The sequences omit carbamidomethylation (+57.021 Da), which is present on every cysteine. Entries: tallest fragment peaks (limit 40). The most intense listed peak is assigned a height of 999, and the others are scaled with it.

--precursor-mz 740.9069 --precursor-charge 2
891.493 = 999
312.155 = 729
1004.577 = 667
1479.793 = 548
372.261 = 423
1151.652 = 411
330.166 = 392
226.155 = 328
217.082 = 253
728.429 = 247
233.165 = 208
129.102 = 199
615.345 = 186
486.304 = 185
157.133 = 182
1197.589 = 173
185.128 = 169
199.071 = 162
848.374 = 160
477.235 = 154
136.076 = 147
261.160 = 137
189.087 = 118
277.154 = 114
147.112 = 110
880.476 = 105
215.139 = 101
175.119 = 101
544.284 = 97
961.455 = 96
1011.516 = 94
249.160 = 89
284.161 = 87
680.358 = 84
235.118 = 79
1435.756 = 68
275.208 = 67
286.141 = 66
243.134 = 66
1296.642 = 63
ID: DTLFIYLENPKK
Certainty: 0.99
Modified residues: none
Formula: C70H109N15O20
Theoretical neutral mass: 1479.7973 Da
Precursor mass error: +1.3 ppm
Matched intensity: 75%
Backbone bonds with an ion: 10 of 11
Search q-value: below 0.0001
Neutral mass: 1479.799 Da
Peak assignments:
y1	147.112
y2	275.208
y3	372.261
y4	486.304
y5	615.345
y6	728.429
y7	891.493
y8	1004.577
y9	1151.652
b2	217.082
b3	330.166
b4	477.235
y1-H2O	129.102
b2-H2O	199.071
b3-H2O	312.155
a2	189.087
int(TL)	215.139
int(PK)	226.155
int(LF-CO)	233.165
int(LE)	243.134
int(IY-CO)	249.160
int(LF)	261.160
int(IY)	277.154
imm. Y	136.076
Probable co-eluting peptide: AIVGEMTVEQLYK [z=2] - b2 185.128, y5 680.358, y7 880.476, y8 1011.516, y10 1197.589, y11 1296.642

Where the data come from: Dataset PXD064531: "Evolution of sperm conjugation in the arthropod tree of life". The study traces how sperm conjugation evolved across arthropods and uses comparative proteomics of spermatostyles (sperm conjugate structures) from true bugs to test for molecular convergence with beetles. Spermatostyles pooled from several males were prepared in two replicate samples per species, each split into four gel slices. Experimental condition: organism: Cuerna striata; material: spermatostyles (pooled from several males); extract: SDS-PAGE gel slice, in-gel tryptic digest; fraction: gel slice 3. The proteins were cleaved with trypsin. The spectra were recorded on Orbitrap Fusion Lumos.